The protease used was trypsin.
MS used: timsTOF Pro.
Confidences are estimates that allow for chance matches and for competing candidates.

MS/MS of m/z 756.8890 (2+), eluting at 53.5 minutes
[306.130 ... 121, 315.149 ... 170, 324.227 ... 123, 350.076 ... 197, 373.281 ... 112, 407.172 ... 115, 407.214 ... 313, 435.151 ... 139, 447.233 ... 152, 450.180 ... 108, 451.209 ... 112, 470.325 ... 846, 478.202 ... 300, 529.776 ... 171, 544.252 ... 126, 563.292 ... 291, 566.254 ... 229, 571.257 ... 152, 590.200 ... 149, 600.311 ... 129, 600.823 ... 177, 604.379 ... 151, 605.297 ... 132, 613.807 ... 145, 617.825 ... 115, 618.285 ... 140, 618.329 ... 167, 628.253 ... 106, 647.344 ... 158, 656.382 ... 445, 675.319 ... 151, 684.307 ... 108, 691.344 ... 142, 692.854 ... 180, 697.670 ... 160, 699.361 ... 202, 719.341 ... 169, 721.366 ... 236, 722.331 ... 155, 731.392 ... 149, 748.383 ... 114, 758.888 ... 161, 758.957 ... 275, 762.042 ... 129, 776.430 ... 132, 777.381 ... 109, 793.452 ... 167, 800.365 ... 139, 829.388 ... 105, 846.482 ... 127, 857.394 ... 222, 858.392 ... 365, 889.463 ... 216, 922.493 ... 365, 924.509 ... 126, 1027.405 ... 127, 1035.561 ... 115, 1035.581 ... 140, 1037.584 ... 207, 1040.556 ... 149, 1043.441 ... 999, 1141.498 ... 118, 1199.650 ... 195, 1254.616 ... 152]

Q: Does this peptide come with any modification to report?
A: No, nothing to report.

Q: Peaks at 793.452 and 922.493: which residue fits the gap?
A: With a residue mass of 129.043, glutamate (E) matches the gap of 129.041.

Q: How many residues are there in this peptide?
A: 13 residues.

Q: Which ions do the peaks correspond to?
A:
y3 +LLK	373.281
y4 +P	470.325
y6 +AD	656.382
y7 +H	793.452
y8 +E	922.493
y9 +L	1035.581
y11 2+ +WY	692.854
y12 2+ +G	721.366
b3 +AGW	315.149
b4 +Y	478.202
b7 +LEH	857.394
b9 +AD	1043.441
y7-NH3	776.430
b11-H2O 2+	618.285
a7	829.388
precursor-NH3 2+	748.383
int(PLL)	324.227

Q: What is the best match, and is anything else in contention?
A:
#1 AGWYLEHADPLLK - 0.99

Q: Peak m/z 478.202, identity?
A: It is b4 at m/z 478.202: the first 4 residues (AGWY), charge 1+.

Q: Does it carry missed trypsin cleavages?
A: None were missed.

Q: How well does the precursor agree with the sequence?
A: That is an error of -9.1 ppm, since the calculated m/z is 756.8959.